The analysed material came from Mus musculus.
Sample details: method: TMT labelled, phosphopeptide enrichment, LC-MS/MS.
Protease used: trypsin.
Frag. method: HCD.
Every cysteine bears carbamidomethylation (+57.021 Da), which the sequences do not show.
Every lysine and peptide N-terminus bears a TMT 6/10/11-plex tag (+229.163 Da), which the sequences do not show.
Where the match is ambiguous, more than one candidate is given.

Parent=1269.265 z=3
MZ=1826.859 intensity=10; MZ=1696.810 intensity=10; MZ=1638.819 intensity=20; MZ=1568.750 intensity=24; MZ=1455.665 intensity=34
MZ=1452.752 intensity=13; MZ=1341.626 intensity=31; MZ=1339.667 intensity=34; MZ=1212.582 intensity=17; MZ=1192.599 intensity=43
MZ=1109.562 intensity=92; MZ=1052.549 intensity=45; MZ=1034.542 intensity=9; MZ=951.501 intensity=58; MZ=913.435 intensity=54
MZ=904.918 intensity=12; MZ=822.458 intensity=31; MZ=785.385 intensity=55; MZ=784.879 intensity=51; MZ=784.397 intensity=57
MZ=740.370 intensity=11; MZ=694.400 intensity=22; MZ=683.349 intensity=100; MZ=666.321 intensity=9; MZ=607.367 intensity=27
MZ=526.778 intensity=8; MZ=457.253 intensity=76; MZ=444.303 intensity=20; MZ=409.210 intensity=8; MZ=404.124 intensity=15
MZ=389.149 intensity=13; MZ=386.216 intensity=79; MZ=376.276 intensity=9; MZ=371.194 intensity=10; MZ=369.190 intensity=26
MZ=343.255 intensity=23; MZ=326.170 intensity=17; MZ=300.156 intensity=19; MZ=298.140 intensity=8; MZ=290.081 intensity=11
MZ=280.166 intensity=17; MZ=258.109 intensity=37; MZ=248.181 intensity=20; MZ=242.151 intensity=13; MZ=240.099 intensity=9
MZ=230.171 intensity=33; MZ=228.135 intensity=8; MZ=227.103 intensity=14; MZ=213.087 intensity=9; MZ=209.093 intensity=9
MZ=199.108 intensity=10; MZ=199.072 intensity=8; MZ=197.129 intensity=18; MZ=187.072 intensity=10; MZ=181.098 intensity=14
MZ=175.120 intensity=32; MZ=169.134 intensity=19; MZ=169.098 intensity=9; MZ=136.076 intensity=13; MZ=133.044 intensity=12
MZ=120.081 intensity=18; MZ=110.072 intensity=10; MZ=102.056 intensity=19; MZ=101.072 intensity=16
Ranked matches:
- LTYSQETCENLQEMLGELFT(ph)PVETPEAPNR	99%
PTMs: phosphorylation on T20 | Explained intensity: 86% | Cleavages seen: 19 of 29 | Protein match: Syntaxin-binding protein 5 (Stxbp5, Q8K400) | Species: Mus musculus | Neutral mass: 3804.773 Da | Order not shown by the fragments: E13-T20, P21-V22, P25-E26, P28-N29
Assigned peaks: Imm-Q at 101.07, Imm-E at 102.06, Imm-F at 120.08, Imm-C(cam) at 133.04, Imm-Y at 136.08, int(AP) at 169.10, int(PV-CO) at 169.13, y1 at 175.12, int(TP-H2O) at 181.10, int(GE) at 187.07, int(PV) at 197.13, int(TP) at 199.11, int(PE-H2O) at 209.09, int(PE) at 227.10, int(NL) at 228.14, cleaved tag at 230.17, int(QE-H2O) at 240.10, int(LQ) at 242.15, int(QE) at 258.11, int(CE) at 290.08, int(PEA) at 298.14, int(LGE) at 300.16, int(PVE) at 326.17, b1 at 343.26, y3-NH3 at 369.19, int(LQE) at 371.19, y3 at 386.22, int(QEM) at 389.15, int(CEN) at 404.12, b2 at 444.30, y4 at 457.25, b3 at 607.37, y6-NH3 at 666.32, y6 at 683.35, b4 at 694.40, y7 at 784.40, b5 at 822.46, y8 at 913.44, b6 at 951.50, b7-H2O at 1034.54, b7 at 1052.55, y10 at 1109.56, y11-H3PO4 at 1192.60, b8 at 1212.58, y12-H3PO4 at 1339.67, b9 at 1341.63, y13-H3PO4 at 1452.75, b10 at 1455.67, b11 at 1568.75, y15-H3PO4 at 1638.82, b12 at 1696.81